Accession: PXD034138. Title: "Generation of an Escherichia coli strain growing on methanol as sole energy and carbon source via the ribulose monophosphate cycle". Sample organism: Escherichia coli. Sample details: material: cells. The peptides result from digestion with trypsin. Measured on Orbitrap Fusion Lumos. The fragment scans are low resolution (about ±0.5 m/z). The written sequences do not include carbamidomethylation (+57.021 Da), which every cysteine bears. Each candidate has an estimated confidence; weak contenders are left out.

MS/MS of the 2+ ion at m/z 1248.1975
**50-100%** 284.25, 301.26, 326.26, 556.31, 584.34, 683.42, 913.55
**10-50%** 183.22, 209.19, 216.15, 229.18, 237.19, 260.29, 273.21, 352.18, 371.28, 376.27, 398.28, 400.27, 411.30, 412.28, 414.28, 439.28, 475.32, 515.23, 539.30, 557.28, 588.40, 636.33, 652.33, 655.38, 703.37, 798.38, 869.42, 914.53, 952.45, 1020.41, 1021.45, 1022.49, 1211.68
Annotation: y2+ 260.29; b3+ 284.25; y3-NH3+ 371.28; y4+ 475.32; a5+ 556.31; b5+ 584.34; y5+ 588.40; a6+ 655.38; b6+ 683.42; y6+ 703.37; b7+ 798.38; b8+ 869.42; y8+ 913.55; y8+ 13C 914.53; b9-H2O+ 952.45; y11+ 1211.68
Putative IDs:
- GIIYHVDATQSVGKLPIDLSQLK [99%]
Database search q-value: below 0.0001
Protein: Cysteine desulfurase IscS (iscS, P0A6B9)
Observed mass: 2494.380 Da